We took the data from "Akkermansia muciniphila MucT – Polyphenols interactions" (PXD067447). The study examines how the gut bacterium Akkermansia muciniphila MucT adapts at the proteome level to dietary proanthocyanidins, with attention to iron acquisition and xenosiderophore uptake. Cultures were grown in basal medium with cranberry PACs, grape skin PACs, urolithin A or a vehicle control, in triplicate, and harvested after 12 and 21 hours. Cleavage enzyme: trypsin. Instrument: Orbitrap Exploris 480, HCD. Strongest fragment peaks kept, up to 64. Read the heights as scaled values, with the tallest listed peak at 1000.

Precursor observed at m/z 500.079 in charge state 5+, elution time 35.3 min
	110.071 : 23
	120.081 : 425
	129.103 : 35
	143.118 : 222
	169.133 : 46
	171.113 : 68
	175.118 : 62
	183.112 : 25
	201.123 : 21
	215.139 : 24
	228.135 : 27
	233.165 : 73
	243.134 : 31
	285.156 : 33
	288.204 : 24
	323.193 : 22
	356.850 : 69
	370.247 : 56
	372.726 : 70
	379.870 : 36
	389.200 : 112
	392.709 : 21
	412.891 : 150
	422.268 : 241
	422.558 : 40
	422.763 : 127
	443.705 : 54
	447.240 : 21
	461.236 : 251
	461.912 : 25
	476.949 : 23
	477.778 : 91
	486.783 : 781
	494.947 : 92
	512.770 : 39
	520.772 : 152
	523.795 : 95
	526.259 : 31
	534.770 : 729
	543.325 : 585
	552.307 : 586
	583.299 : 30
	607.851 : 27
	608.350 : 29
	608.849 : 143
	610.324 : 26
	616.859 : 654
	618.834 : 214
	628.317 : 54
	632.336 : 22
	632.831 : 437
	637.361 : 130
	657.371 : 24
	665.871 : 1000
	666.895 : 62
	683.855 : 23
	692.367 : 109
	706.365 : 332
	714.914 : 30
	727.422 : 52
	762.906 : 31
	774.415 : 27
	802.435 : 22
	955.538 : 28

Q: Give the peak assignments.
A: Imm-H at 110.071; Imm-F at 120.081; y1+ at 175.118; int(LS-H2O) at 183.112; int(LS) at 201.123; int(EI-CO) at 215.139; int(EI) at 243.134; y5++ at 323.193; b8+++ at 356.850; y6++ at 372.726; b9+++ at 389.200; b6++ at 392.709; b7++ at 461.236; y12+++ at 476.949; y8-H2O++ at 477.778; y8++ at 486.783; b8-NH3++ at 526.259; b8++ at 534.770; y9++ at 543.325; b9++ at 583.299; y10-H2O++ at 607.851; y10-NH3++ at 608.350; y10++ at 616.859; b10++ at 632.831; b11++ at 706.365; y12++ at 714.914; y6-NH3+ at 727.422; b12++ at 762.906; y8-NH3+ at 955.538

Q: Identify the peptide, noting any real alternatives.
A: NREIDRHFPVFIEVVNRLSR
Estimated confidence: 0.99

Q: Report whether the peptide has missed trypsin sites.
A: 3, located after R2, R6 and R17.

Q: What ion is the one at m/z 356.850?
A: Assignment for m/z 356.850: b8+++, i.e. the first 8 residues (NREIDRHF), charge 3+.

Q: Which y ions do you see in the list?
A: y1, y5, y6, y8, y9, y10 and y12.

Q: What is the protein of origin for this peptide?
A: Lipid-A-disaccharide synthase (Amuc_2052, B2UP91), residues 194 to 213.